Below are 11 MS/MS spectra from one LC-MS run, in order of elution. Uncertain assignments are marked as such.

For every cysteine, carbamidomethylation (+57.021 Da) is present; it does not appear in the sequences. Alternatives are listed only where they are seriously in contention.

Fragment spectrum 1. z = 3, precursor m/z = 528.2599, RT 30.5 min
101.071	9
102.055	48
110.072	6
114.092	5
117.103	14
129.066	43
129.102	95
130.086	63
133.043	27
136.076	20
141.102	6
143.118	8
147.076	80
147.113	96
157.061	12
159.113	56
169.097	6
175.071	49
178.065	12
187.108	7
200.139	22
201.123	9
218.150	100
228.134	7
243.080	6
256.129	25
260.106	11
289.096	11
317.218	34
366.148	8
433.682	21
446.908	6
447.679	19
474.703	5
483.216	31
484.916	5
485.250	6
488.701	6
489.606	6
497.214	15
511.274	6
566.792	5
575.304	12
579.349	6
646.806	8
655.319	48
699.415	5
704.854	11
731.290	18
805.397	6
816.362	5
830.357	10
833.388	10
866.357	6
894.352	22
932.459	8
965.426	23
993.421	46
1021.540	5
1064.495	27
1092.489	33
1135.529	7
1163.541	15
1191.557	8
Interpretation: SSVCQNGRDYVVAK
ID confidence: 99%
Mods: only the fixed ones
Matched intensity: 61%
Bonds covered: 8 of 13
Order taken from the database: N6-D9, Y10-V11
Fragment ions: 101.071 = immonium Q; 129.102 = y1-H2O; 130.086 = y1-NH3; 133.043 = immonium C(cam); 136.076 = immonium Y; 147.076 = a2; 147.113 = y1; 157.061 = b2-H2O; 159.113 = y3 2+; 169.097 = int(SV-H2O); 175.071 = b2; 187.108 = int(SV); 200.139 = y2-H2O; 201.123 = y2-NH3; 218.150 = y2; 256.129 = b3-H2O; 260.106 = int(VC); 289.096 = int(CQ); 317.218 = y3; 511.274 = y9 2+; 566.792 = y10-NH3 2+; 575.304 = y10 2+; 579.349 = y5; 646.806 = y11-NH3 2+; 655.319 = y11 2+; 704.854 = y12 2+; 1021.540 = y9

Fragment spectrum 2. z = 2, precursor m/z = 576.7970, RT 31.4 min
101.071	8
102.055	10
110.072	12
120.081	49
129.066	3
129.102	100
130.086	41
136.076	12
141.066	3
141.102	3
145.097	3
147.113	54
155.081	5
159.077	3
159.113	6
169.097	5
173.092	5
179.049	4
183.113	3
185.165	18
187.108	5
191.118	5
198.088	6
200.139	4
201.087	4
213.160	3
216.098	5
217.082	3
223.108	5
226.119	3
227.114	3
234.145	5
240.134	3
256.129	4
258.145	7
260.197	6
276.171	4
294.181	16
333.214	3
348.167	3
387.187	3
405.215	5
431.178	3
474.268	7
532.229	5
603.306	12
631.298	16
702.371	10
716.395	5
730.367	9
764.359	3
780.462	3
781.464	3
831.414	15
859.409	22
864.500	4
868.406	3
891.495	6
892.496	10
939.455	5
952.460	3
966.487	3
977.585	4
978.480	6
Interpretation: SRGCAVVEFK
ID confidence: 80%
Fragment ions: 102.055 = immonium E; 120.081 = immonium F; 129.102 = y1-H2O; 130.086 = y1-NH3; 147.113 = y1; 227.114 = b2-NH3; 276.171 = y2-H2O; 294.181 = y2; 405.215 = y3-H2O; 532.229 = b5; 603.306 = a6; 631.298 = b6; 702.371 = a7; 730.367 = b7; 831.414 = a8; 859.409 = b8

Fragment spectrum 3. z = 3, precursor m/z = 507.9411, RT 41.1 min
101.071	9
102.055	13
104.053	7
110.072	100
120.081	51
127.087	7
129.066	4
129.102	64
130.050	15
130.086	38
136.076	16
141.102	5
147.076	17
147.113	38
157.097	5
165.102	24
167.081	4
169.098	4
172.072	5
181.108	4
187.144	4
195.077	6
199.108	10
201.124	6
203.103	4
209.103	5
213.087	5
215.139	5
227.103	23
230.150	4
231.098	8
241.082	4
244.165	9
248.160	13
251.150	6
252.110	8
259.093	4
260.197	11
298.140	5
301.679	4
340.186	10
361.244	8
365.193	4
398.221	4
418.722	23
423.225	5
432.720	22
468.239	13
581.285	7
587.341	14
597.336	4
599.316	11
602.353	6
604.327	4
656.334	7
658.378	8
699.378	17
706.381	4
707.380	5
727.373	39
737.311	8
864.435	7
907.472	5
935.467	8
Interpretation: VDRLDGAHAPELTK
ID confidence: 99%
Mods: none
Matched intensity: 65%
Bonds covered: 8 of 13
Order taken from the database: V1-D5, P10-E11
Fragment ions: 101.071 = int(GA-CO); 102.055 = immonium E; 110.072 = immonium H; 129.066 = int(GA); 129.102 = y1-H2O; 130.086 = y1-NH3; 141.102 = int(AP-CO); 147.113 = y1; 169.098 = int(AP); 181.108 = int(AH-CO); 187.144 = int(LT-CO); 199.108 = int(PE-CO); 209.103 = int(AH); 215.139 = int(LT); 227.103 = int(PE); 230.150 = y2-H2O; 248.160 = y2; 298.140 = int(APE); 340.186 = int(PEL); 361.244 = y3; 398.221 = y7 2+; 432.720 = b8 2+; 468.239 = b9 2+; 581.285 = b11 2+; 587.341 = y5; 599.316 = b5; 656.334 = b6; 658.378 = y6; 699.378 = a7; 727.373 = b7; 864.435 = b8; 907.472 = a9; 935.467 = b9

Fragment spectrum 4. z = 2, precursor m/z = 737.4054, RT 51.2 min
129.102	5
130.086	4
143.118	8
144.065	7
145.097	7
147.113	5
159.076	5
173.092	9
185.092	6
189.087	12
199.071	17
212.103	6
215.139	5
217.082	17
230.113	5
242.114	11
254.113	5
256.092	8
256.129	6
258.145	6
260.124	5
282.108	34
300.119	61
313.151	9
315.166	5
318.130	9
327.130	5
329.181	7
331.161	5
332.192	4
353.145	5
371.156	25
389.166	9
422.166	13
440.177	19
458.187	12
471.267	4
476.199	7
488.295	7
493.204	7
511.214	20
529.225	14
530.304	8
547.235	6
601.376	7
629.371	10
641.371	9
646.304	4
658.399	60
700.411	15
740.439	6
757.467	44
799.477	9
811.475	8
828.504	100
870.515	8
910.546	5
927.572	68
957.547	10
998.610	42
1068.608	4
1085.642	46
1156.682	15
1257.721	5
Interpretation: DTTASAVAVGLRQGK
ID confidence: 99%
Mods: none
Matched intensity: 77%
Bonds covered: 12 of 14
Order taken from the database: D1-T2, Q13-G14
Fragment ions: 129.102 = y1-H2O; 130.086 = y1-NH3; 145.097 = int(TA-CO); 147.113 = y1; 159.076 = int(AS); 173.092 = int(TA); 189.087 = a2; 199.071 = b2-H2O; 212.103 = int(ASA-H2O); 217.082 = b2; 230.113 = int(ASA); 242.114 = int(TAS-H2O); 258.145 = int(SAV); 260.124 = int(TAS); 300.119 = b3-H2O; 315.166 = y3-NH3; 318.130 = b3; 329.181 = int(ASAV); 331.161 = int(TASA); 332.192 = y3; 371.156 = b4-H2O; 389.166 = b4; 458.187 = b5-H2O; 471.267 = y4-NH3; 476.199 = b5; 488.295 = y4; 529.225 = b6-H2O; 547.235 = b6; 601.376 = y5; 629.371 = y13 2+; 641.371 = y6-NH3; 646.304 = b7; 658.399 = y6; 740.439 = y7-NH3; 757.467 = y7; 811.475 = y8-NH3; 828.504 = y8; 910.546 = y9-NH3; 927.572 = y9; 998.610 = y10; 1068.608 = y11-NH3; 1085.642 = y11; 1156.682 = y12; 1257.721 = y13

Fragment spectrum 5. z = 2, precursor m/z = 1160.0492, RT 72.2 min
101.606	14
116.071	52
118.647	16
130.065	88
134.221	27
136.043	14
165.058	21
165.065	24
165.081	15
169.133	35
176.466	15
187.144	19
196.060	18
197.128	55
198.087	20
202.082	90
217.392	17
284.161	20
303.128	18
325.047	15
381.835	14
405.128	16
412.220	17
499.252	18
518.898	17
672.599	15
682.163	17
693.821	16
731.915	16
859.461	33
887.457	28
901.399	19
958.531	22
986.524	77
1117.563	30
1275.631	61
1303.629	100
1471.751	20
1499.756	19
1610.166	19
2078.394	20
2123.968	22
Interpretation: TLNDRSSIVMGEPVSQSSNSNP
ID confidence: 90%
Mods: none
Matched intensity: 50%
Bonds covered: 6 of 21
Order taken from the database: T1-I8, G11-E12, P13-V14, S15-N21
Fragment ions: 116.071 = y1; 187.144 = a2; 197.128 = b2-H2O; 284.161 = int(PVS); 303.128 = int(SQS); 412.220 = int(PVSQ); 499.252 = int(PVSQS); 859.461 = a8; 887.457 = b8; 901.399 = y9-H2O; 958.531 = a9; 986.524 = b9; 1117.563 = b10; 1275.631 = a12; 1303.629 = b12; 1471.751 = a14; 1499.756 = b14

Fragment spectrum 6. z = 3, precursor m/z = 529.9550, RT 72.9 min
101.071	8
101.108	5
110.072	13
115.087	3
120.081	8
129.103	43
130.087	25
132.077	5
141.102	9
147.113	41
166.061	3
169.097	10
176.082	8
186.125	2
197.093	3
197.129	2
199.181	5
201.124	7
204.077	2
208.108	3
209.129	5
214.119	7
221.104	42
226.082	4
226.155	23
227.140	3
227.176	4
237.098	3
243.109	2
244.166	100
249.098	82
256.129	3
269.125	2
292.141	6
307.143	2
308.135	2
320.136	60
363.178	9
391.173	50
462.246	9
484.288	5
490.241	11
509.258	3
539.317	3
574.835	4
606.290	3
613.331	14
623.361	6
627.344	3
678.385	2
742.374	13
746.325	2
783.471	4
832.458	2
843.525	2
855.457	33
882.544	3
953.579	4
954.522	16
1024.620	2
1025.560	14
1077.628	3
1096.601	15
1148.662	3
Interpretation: (pyro)-QHAAVLEERVLDPK
ID confidence: 99%
Mods: cyclisation to pyroglutamate on the N-terminus
Matched intensity: 68%
Bonds covered: 7 of 13
Order taken from the database: Q1-H2, L6-R9, V10-D12
Fragment ions: 101.071 = immonium Q; 101.108 = immonium K; 110.072 = immonium H; 129.103 = y1-H2O; 130.087 = y1-NH3; 147.113 = y1; 221.104 = a2; 226.155 = y2-H2O; 227.140 = y2-NH3; 244.166 = y2; 249.098 = b2; 292.141 = a3; 320.136 = b3; 363.178 = a4; 391.173 = b4; 462.246 = a5; 484.288 = int(RVLD); 490.241 = b5; 509.258 = b9 2+

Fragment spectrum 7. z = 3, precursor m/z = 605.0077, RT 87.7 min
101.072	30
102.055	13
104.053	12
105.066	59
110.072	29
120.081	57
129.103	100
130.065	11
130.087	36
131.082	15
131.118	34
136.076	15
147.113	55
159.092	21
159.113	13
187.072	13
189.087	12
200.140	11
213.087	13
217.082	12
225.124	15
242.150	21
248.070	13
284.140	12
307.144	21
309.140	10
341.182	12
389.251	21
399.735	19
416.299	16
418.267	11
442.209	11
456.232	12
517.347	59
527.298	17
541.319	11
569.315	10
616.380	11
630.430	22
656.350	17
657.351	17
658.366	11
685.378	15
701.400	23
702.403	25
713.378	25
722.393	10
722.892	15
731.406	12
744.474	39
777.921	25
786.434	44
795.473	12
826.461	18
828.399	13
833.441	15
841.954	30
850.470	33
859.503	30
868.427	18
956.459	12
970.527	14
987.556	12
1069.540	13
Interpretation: IQERWLQDNLTLRK
ID confidence: 99%
Mods: none
Matched intensity: 52%
Bonds covered: 11 of 13
Order taken from the database: E3-R4, L12-R13
Fragment ions: 101.072 = immonium Q; 102.055 = immonium E; 129.103 = y1-H2O; 130.087 = y1-NH3; 147.113 = y1; 159.092 = immonium W; 200.140 = y3-NH3 2+; 225.124 = b2-NH3; 242.150 = b2; 416.299 = y3; 517.347 = y4; 527.298 = b4; 630.430 = y5; 685.378 = a5; 713.378 = b5; 744.474 = y6; 777.921 = y12-NH3 2+; 786.434 = y12 2+; 826.461 = b6; 841.954 = y13-NH3 2+; 850.470 = y13 2+; 859.503 = y7; 970.527 = y8-NH3; 987.556 = y8; 1069.540 = b8
Probable co-eluting peptide: GRQNISPDKIPWSALK, charge 3, m/z 604.00; its peaks: 418.267 = y4; 456.232 = b4; 569.315 = b5; 656.350 = b6; 701.400 = y6; 868.427 = b8

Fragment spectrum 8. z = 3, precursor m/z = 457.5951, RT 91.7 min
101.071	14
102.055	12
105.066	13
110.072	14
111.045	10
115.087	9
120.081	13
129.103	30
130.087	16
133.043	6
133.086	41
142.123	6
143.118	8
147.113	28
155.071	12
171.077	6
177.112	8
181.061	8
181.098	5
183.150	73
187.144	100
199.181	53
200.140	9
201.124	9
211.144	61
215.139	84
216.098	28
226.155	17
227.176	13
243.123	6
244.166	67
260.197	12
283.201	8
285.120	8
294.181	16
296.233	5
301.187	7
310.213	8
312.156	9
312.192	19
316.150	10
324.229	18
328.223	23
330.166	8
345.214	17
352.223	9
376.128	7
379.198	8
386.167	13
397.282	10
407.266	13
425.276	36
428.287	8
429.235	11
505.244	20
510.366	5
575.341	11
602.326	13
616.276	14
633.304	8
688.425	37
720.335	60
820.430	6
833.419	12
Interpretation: TIIPLISQCTPK
ID confidence: 99%
Mods: only the fixed ones
Matched intensity: 68%
Bonds covered: 10 of 11
Order taken from the database: T1-I2
Fragment ions: 101.071 = immonium Q; 129.103 = y1-H2O; 130.087 = y1-NH3; 133.043 = immonium C(cam); 147.113 = y1; 183.150 = int(IP-CO); 187.144 = a2; 199.181 = int(II-CO); 201.124 = int(IS); 211.144 = int(IP); 215.139 = b2; 216.098 = int(SQ); 226.155 = y2-H2O; 227.176 = int(II); 244.166 = y2; 310.213 = b3-H2O; 324.229 = int(IIP); 328.223 = b3; 345.214 = y3; 376.128 = int(SQC); 397.282 = a4; 407.266 = b4-H2O; 425.276 = b4; 505.244 = y4; 616.276 = y5-NH3; 633.304 = y5; 720.335 = y6; 833.419 = y7

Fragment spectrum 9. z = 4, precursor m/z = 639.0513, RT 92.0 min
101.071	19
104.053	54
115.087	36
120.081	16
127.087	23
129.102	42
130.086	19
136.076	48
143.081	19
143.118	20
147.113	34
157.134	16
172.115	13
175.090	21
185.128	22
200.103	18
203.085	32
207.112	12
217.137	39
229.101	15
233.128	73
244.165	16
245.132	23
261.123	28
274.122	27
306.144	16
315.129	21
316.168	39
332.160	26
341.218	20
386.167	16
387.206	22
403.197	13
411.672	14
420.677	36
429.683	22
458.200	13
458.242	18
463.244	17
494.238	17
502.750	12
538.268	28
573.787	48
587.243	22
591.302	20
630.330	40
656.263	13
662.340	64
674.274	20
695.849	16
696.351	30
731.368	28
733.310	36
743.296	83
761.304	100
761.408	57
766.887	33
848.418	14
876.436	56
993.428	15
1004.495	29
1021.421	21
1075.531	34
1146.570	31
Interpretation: ADRDESSPYAAMLAAQDVAQRCK
ID confidence: 99%
Mods: only the fixed ones
Matched intensity: 89%
Bonds covered: 18 of 22
Order taken from the database: A1-D4, R21-C22
Fragment ions: 101.071 = immonium Q; 104.053 = immonium M; 115.087 = int(AA-CO); 129.102 = y1-H2O; 130.086 = y1-NH3; 136.076 = immonium Y; 143.081 = int(AA); 147.113 = y1; 157.134 = int(LA-CO); 175.090 = int(AM-CO); 185.128 = int(LA); 200.103 = int(AQ); 203.085 = int(AM); 217.137 = int(ML-CO); 233.128 = int(PY-CO); 245.132 = int(ML); 261.123 = int(PY); 274.122 = int(AAM); 306.144 = int(YAA); 315.129 = int(AQD); 316.168 = int(AML); 332.160 = int(PYA); 386.167 = int(AAQD); 387.206 = int(AAML); 403.197 = int(PYAA); 420.677 = b8-H2O 2+; 429.683 = b8 2+; 458.200 = b4; 463.244 = y3; 494.238 = y8-NH3 2+; 502.750 = y8 2+; 538.268 = y9 2+; 573.787 = y10 2+; 587.243 = b5; 591.302 = y4; 630.330 = y11 2+; 656.263 = b6-H2O; 662.340 = y5; 674.274 = b6; 695.849 = y12 2+; 731.368 = y13 2+; 733.310 = a7; 743.296 = b7-H2O; 761.304 = b7; 761.408 = y6; 766.887 = y14 2+; 848.418 = y15 2+; 876.436 = y7; 993.428 = a9; 1004.495 = y8; 1021.421 = b9; 1075.531 = y9; 1146.570 = y10

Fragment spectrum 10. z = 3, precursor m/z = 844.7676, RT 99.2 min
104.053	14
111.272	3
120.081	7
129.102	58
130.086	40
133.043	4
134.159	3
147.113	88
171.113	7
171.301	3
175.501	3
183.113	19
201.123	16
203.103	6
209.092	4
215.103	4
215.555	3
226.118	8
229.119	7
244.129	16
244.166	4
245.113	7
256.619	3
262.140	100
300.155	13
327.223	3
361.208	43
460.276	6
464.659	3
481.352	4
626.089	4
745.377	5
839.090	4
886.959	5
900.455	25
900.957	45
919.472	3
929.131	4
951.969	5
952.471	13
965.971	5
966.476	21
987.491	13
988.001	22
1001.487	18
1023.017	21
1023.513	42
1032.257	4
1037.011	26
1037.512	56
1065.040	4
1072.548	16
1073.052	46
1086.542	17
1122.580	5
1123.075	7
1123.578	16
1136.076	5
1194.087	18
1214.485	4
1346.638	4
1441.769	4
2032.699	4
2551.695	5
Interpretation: EVCTVVARRAAQLCGAGMAAVVDK
ID confidence: 90%
Mods: only the fixed ones
Matched intensity: 61%
Bonds covered: 8 of 23
Order taken from the database: E1-V2, C3-G17
Fragment ions: 104.053 = immonium M; 129.102 = y1-H2O; 130.086 = y1-NH3; 133.043 = immonium C(cam); 147.113 = y1; 171.113 = int(VA); 201.123 = a2; 215.103 = int(VD); 229.119 = b2; 244.129 = y2-H2O; 245.113 = y2-NH3; 262.140 = y2; 361.208 = y3; 460.276 = y4; 839.090 = precursor-NH3 3+; 900.455 = b17 2+; 900.957 = b17 2+ isotope; 965.971 = b18 2+; 1001.487 = b19 2+; 1037.011 = b20 2+; 1037.512 = b20 2+ isotope; 1086.542 = b21 2+; 1136.076 = b22 2+

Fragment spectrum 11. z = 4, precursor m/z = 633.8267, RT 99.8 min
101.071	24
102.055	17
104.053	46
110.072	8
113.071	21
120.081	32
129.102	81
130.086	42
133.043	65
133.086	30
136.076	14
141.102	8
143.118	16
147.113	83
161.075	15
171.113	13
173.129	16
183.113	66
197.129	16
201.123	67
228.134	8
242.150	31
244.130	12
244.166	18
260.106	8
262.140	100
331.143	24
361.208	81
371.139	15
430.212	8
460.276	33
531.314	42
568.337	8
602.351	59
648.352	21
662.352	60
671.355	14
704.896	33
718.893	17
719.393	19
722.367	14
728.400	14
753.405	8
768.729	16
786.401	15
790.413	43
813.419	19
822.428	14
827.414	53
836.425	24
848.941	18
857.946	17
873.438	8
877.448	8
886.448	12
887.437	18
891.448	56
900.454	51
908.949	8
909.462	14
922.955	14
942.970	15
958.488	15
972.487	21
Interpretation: EVCTVVARRAAQLCGAGMAAVVDK
ID confidence: 90%
Mods: only the fixed ones
Matched intensity: 68%
Bonds covered: 11 of 23
Order taken from the database: E1-V2, C3-Q12, L13-G15
Fragment ions: 101.071 = immonium Q; 102.055 = a1; 104.053 = immonium M; 129.102 = y1-H2O; 130.086 = y1-NH3; 133.043 = immonium C(cam); 143.118 = int(VA-CO); 147.113 = y1; 171.113 = int(VA); 201.123 = a2; 242.150 = int(QL); 244.130 = y2-H2O; 260.106 = int(VC); 262.140 = y2; 331.143 = int(LCG); 361.208 = y3; 371.139 = b3-H2O; 460.276 = y4; 531.314 = y5; 602.351 = y6; 662.352 = b12-H2O 2+; 671.355 = b12 2+; 718.893 = b13-H2O 2+; 719.393 = b13-NH3 2+; 768.729 = y22 3+; 790.413 = y8; 827.414 = b15-H2O 2+; 836.425 = b15 2+; 891.448 = b17-H2O 2+; 900.454 = b17 2+

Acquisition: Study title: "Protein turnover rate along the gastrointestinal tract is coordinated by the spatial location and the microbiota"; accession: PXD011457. The sample was prepared from Mus musculus. Experimental condition: fraction: SAX fraction pH 11. The digestion used trypsin. Frag. method: HCD.